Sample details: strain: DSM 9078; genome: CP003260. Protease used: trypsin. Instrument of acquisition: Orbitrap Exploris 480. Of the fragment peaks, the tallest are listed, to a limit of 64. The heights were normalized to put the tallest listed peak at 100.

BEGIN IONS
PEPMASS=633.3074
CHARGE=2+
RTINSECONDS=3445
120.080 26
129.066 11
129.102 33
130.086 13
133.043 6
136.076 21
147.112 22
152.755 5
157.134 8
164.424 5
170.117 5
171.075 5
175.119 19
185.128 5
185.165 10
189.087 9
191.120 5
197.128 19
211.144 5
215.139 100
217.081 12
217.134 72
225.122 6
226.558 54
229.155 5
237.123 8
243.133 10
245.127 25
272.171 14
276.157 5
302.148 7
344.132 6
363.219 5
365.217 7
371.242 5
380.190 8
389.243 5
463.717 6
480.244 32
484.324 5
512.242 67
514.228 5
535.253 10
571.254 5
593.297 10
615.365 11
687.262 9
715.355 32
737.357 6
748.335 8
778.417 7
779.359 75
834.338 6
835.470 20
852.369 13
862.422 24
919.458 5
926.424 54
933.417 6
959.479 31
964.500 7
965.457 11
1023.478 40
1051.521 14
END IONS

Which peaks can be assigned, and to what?
147.112 → y1 +K
276.157 → y2 +E
389.243 → y3 +L
593.297 → y5 +GM(+15.99)
779.359 → y7 +GE
926.424 → y8 +F
463.717 → y8^2
1023.478 → y9 +P
512.242 → y9^2
243.133 → b2 +EI
129.102 → y1-18
130.086 → y1-17
715.355 → y7-64
862.422 → y8-64
959.479 → y9-64
480.244 → y9-64^2
225.122 → b2-18
215.139 → a2
302.148 → int(PFG)
120.080 → imm(F)

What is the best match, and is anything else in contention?
EIPFGEGM(+15.99)LEK (0.99)
Probable co-eluting peptide: TDSEGYMLVPR [z=2] - y1 175.119, b2 217.081, y2 272.171, y3 371.242, y4 484.324, y5 615.365, y9 1051.521